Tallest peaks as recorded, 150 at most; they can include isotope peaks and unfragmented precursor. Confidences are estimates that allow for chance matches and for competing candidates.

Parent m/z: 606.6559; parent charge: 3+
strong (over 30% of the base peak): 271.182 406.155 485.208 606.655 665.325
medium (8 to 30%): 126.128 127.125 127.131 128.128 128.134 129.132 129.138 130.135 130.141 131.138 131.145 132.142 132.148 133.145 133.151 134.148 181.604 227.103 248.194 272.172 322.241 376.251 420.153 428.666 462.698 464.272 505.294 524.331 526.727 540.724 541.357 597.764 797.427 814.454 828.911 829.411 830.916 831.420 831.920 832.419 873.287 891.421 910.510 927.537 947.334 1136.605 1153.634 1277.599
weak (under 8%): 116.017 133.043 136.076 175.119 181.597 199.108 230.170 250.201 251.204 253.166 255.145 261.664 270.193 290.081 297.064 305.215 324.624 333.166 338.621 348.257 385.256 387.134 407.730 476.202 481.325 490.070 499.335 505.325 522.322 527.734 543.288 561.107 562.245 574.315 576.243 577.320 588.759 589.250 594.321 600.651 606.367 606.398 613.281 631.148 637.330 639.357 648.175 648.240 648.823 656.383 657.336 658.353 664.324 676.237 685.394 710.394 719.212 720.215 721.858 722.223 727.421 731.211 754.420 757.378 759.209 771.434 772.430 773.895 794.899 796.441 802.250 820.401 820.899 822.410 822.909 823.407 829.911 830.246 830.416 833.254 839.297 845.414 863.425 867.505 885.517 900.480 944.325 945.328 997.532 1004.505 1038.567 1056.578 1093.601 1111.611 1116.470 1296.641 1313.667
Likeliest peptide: [+304.2071]-AEC[+57.0215]PELSADLRPR
Certainty: 99%
PTMs: a TMTpro tag on the N-terminus and carbamidomethylation on C3
Elemental formula: C70[13C]7H129N21[15N]2O25S
Monoisotopic mass: 1816.9426 Da
Matched intensity: 56%
Cleavages seen: 11 of 12
From protein: Alpha-tocopherol transfer protein (Ttpa, Q8BWP5)
Protein positions: 78-90
Species: Mus musculus
Precursor neutral mass: 1816.946 Da
Peak annotations: 175.119 = y1; 272.172 = y2; 541.357 = y4; 271.182 = y4^2+; 656.383 = y5; 727.421 = y6; 814.454 = y7; 407.730 = y7^2+; 927.537 = y8; 464.272 = y8^2+; 1056.578 = y9; 1153.634 = y10; 577.320 = y10^2+; 1313.667 = y11; 657.336 = y11^2+; 721.858 = y12^2+; 376.251 = b1; 505.294 = b2; 665.325 = b3; 891.421 = b5; 1004.505 = b6; 1277.599 = b9; 773.895 = b11^2+; 255.145 = y2-17; 524.331 = y4-17; 639.357 = y5-17; 710.394 = y6-17; 796.441 = y7-18; 797.427 = y7-17; 910.510 = y8-17; 1038.567 = y9-18; 1136.605 = y10-17; 1296.641 = y11-17; 648.823 = y11-17^2+; 348.257 = a1; 637.330 = a3; 863.425 = a5; 600.651 = precursor-18^3+; 606.655 = precursor^3+; 199.108 = int(PE-28); 227.103 = int(PE); 270.193 = int(LR); 290.081 = int(EC[+57.0215]); 387.134 = int(EC[+57.0215]P); 613.281 = int(PELSAD); 133.043 = imm(C(cam)); 305.215 = tag ion; 126.128 = tag reporter; 127.125 = tag reporter; 127.131 = tag reporter; 128.128 = tag reporter; 128.134 = tag reporter; 129.132 = tag reporter; 129.138 = tag reporter; 130.135 = tag reporter; 130.141 = tag reporter; 131.138 = tag reporter; 131.145 = tag reporter; 132.142 = tag reporter; 132.148 = tag reporter; 133.145 = tag reporter; 133.151 = tag reporter; 134.148 = tag reporter

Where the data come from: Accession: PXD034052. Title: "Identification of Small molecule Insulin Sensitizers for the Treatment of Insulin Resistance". The sample was taken from Mus musculus. Sample details: multiplex: pooled TMTpro-16plex channels of mixed experimental conditions. The digest was prepared with trypsin. The peptide ions were fragmented by HCD; the mass spectrometer was Orbitrap Eclipse.